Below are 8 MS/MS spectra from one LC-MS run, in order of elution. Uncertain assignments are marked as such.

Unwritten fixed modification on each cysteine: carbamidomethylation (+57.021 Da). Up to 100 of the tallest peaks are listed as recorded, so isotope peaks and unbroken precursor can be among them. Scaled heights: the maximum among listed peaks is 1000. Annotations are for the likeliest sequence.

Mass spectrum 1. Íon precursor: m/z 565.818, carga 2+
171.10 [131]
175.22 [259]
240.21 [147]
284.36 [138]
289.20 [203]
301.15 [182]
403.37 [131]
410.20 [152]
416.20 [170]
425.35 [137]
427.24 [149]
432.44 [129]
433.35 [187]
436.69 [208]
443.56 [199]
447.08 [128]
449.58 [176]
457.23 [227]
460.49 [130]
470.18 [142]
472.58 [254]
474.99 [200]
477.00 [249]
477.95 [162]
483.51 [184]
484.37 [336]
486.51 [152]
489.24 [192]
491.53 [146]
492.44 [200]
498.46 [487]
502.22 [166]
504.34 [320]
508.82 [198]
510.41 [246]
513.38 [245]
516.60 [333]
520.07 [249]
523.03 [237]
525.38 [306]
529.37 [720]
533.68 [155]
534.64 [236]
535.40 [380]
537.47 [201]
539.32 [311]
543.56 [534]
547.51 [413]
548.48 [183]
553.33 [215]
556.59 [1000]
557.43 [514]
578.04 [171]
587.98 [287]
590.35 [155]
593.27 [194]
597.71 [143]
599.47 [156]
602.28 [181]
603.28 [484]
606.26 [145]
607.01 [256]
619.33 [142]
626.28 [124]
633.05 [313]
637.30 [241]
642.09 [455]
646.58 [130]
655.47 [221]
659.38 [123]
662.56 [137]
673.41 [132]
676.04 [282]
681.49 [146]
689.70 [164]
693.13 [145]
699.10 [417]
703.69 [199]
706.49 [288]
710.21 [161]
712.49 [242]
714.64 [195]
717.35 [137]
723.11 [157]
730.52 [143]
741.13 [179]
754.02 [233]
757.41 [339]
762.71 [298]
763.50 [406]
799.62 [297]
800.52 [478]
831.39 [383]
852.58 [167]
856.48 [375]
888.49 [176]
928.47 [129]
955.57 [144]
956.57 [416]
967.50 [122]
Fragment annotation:
556.59 prec-H2O(2+)
529.37 b5
956.57 b9
516.60 y9(2+)
175.22 y1
489.24 y4
602.28 y5
410.20 b4-H2O
Best match: VDGRTLVNTR (35%)

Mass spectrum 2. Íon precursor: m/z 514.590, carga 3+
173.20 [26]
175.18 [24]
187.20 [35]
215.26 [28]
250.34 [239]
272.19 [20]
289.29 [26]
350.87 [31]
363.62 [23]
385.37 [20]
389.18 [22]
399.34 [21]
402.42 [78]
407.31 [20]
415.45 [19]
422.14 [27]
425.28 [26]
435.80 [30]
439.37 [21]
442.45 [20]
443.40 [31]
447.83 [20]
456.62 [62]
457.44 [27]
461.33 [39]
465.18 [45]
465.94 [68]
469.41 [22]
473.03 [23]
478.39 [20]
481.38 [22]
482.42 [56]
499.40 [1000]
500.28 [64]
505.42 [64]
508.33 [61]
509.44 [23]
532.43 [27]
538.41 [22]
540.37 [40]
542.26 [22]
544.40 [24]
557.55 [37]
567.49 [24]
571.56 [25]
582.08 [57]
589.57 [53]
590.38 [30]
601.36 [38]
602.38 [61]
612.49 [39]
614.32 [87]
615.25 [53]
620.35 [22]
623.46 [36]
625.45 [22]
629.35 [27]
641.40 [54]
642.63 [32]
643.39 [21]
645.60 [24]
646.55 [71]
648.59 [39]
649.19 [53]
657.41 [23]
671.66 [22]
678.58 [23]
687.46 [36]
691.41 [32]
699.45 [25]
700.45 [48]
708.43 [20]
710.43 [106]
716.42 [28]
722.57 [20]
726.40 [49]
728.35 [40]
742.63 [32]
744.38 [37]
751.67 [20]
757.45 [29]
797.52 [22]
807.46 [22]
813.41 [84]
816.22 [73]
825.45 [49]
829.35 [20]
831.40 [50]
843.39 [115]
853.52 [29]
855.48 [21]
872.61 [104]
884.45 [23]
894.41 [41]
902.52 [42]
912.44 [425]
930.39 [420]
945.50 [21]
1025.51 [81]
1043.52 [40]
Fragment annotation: no assignments
Best match: no reliable match

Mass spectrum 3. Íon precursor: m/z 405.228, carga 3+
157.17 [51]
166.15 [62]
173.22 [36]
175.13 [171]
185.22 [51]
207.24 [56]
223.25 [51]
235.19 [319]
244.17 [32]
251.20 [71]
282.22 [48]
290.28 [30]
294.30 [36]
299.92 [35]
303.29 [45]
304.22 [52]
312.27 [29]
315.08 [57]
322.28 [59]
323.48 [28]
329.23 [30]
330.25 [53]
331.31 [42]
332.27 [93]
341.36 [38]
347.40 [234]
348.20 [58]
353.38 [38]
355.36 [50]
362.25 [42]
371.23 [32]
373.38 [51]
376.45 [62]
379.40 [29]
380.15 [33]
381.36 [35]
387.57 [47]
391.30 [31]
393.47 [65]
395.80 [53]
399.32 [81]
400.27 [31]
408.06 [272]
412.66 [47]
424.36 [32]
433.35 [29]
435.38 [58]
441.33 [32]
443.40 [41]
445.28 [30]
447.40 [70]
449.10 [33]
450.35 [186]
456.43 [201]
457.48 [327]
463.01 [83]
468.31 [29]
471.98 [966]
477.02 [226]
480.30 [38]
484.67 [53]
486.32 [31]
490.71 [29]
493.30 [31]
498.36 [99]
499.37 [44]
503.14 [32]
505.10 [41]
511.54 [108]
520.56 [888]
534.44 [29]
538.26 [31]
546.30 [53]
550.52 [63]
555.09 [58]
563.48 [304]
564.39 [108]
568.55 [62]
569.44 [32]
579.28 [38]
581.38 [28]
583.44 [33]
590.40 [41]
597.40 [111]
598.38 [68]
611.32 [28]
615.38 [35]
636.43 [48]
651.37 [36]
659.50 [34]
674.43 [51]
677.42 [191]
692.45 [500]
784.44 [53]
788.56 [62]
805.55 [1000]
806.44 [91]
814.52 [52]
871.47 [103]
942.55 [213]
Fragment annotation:
805.55 y6
471.98 y7(2+)
520.56 y8(2+)
692.45 y5
563.48 y4
942.55 y7
456.43 b8(2+)
450.35 y3
175.13 b2
564.39 y4+i
511.54 y8-H2O(2+)
806.44 y6+i
463.01 y7-H2O(2+)
399.32 prec-H2O(3+)
303.29 y2
651.37 b6
244.17 a3
Best match: SSPHLEIFRK (98%)
Modifications: none | Molecular formula: C55H88N16O15 | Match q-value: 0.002 | Residues the ladder does not order: R9-K10

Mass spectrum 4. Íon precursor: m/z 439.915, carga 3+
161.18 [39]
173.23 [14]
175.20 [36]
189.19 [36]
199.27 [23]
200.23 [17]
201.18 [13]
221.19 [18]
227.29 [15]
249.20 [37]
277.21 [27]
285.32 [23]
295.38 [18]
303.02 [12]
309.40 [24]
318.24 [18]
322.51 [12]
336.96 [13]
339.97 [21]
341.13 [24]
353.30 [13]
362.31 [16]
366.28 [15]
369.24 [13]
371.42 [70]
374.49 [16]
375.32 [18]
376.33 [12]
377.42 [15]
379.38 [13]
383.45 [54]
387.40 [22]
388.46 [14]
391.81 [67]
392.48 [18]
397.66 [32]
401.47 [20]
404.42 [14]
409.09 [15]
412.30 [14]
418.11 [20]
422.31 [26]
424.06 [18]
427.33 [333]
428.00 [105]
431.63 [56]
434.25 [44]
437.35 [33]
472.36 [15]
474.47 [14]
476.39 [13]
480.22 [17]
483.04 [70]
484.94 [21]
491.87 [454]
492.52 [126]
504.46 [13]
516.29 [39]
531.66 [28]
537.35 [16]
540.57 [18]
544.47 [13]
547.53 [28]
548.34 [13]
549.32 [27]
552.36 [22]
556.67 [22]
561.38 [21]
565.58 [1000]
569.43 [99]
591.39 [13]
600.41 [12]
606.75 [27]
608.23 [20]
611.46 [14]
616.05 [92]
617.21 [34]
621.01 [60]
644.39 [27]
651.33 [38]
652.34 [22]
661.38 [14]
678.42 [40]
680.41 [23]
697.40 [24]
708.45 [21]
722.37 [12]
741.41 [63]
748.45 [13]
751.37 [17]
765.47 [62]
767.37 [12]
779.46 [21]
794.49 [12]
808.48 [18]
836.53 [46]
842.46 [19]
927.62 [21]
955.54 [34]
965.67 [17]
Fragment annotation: no assignments
Best match: none found

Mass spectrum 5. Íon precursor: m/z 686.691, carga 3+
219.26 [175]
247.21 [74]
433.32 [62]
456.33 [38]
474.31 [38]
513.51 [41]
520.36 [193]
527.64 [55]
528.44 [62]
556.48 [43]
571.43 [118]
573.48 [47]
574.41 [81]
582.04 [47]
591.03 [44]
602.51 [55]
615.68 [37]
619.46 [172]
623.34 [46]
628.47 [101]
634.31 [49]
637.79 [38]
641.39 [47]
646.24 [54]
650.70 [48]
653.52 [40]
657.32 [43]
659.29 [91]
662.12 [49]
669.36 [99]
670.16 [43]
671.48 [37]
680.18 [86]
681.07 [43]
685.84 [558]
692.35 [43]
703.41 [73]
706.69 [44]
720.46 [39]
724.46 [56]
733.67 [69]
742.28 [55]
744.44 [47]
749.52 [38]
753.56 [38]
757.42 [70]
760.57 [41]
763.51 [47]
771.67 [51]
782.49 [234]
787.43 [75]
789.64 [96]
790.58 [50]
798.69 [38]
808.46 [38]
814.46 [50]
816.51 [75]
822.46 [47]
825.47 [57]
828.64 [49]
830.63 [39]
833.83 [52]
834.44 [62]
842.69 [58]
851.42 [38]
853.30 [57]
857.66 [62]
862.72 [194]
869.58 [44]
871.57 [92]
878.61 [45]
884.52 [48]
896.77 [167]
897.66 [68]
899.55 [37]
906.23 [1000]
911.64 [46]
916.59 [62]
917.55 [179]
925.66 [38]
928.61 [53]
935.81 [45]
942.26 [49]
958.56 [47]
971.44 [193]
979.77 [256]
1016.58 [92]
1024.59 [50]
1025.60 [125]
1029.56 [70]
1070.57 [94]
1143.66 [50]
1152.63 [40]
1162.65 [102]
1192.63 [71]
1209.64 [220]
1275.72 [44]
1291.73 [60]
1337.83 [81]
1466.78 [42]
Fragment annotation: no assignments
Best match: unassigned

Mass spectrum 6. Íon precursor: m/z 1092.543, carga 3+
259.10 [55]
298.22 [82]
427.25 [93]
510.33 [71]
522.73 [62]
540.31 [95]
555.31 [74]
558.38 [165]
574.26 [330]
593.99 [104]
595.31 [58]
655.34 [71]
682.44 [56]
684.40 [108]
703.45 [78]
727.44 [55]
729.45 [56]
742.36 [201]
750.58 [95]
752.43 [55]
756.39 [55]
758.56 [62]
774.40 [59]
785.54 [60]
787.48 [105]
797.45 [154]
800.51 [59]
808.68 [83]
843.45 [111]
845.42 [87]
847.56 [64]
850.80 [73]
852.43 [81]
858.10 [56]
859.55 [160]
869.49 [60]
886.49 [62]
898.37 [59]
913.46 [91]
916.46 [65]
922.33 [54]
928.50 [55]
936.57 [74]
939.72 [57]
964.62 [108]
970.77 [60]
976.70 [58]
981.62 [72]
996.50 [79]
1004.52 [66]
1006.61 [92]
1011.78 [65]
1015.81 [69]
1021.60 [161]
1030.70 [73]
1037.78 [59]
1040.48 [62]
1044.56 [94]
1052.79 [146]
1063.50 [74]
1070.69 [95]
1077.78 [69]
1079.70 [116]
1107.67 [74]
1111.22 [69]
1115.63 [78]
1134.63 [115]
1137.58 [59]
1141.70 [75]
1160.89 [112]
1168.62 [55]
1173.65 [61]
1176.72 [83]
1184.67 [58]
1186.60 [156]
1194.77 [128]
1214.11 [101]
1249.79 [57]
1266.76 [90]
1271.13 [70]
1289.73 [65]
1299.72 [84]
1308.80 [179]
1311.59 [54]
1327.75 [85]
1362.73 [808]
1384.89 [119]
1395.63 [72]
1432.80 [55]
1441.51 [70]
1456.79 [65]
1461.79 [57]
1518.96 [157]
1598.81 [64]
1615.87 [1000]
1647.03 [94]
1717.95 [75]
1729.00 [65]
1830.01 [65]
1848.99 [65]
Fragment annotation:
1615.87 y15
1362.73 y12
558.38 b13(2+)
1021.60 y9
1518.96 y14
1186.60 b14
1134.63 y10
787.48 y7
593.99 b14(2+)
1044.56 b12
845.42 b9
1299.72 b15
808.68 y15(2+)
703.45 b7
1115.63 b13
1107.67 y21-H2O(2+)
1004.52 y9-NH3
916.46 b10
1729.00 y16
1830.01 y17
774.40 b8
898.37 b10-H2O
1461.79 y13
756.39 b8-H2O
1168.62 b14-H2O
Best match: VECGDAAAAAAGAAIFTLPGVPMIYAGQEIGQR (99%)
Modifications: only the fixed ones | Molecular formula: C143H227N39O45S2 | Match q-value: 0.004 | Residues the ladder does not order: V1-A7, A11-G12, P22-M23, Y25-A26, G27-R33

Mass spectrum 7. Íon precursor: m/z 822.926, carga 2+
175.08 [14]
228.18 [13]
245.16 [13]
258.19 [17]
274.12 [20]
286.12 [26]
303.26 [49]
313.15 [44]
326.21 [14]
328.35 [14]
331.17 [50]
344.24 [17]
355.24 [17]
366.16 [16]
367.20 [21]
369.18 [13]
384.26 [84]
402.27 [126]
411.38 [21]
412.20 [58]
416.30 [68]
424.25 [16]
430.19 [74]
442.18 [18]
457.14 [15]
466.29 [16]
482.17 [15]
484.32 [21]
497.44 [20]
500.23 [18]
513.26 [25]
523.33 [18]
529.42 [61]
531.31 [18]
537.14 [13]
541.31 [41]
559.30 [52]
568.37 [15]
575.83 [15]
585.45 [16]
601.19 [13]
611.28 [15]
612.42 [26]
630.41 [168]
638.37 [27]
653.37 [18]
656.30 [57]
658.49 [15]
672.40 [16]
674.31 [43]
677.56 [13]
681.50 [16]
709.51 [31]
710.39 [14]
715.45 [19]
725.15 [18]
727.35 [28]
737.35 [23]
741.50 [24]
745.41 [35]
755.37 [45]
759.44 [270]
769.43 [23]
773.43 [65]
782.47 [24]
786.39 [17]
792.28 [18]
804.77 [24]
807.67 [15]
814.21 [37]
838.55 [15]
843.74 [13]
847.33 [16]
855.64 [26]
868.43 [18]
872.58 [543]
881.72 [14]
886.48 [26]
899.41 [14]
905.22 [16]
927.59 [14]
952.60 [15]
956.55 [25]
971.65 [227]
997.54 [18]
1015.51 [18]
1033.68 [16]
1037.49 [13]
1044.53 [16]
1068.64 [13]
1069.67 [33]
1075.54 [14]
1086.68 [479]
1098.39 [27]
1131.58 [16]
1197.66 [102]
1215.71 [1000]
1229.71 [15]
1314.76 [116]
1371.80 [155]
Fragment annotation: no assignments
Best match: unknown

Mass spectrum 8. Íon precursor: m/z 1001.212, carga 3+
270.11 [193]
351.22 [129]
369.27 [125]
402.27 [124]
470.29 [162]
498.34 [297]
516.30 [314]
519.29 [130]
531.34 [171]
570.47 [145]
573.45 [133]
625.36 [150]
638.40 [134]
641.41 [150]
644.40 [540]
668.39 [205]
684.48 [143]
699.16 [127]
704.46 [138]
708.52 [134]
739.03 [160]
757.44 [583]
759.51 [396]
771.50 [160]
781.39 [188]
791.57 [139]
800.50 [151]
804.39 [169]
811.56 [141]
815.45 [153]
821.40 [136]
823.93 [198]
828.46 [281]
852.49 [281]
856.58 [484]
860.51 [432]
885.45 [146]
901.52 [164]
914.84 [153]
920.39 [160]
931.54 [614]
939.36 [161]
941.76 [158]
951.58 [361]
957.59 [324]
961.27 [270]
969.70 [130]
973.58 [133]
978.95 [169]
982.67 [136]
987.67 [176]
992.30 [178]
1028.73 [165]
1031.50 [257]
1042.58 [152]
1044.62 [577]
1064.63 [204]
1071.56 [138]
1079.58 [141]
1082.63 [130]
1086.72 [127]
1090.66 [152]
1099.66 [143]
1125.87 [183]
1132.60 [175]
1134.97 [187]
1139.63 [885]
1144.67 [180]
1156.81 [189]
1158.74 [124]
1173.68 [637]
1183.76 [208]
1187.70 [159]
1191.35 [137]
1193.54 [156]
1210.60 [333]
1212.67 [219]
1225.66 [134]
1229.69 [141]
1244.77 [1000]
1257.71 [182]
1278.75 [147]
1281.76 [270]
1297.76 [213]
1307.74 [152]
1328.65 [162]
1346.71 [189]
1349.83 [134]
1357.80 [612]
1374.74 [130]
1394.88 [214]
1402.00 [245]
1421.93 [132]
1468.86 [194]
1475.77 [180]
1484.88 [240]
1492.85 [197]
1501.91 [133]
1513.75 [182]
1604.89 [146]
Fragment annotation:
1139.63 y11
1357.80 b30(2+)
856.58 y8
759.51 y7
951.58 b10
1210.60 y12
852.49 b9
1281.76 y13
1394.88 y14
668.39 b7
1064.63 b11
781.39 b8
1042.58 y10
641.41 y13(2+)
570.47 y11(2+)
969.70 y21(2+)
Best match: AGPDDLVLAVITGGGSALLAAPADPISVGDLR (90%)
Modifications: none | Molecular formula: C132H221N35O44 | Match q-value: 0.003 | Residues the ladder does not order: A1-V7, T12-L18, A23-D24, I26-D30, L31-R32

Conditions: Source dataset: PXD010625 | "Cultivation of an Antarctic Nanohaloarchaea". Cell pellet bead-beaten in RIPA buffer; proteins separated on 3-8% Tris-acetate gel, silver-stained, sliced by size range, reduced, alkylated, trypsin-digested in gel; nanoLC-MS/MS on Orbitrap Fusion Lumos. Conditions of this sample: run type: fraction series; organism: Candidatus Nanohaloarchaeum antarcticus with Halorubrum lacusprofundi (enrichment co-culture); material: cells (whole cell protein extract); extract: SDS-PAGE gel slice, in-gel trypsin digest; fraction: gel slice 52-95 kDa. Proteins were subjected to digestion with trypsin. Instrument of acquisition: Orbitrap Fusion Lumos. The fragment scans are low resolution (about ±0.5 m/z).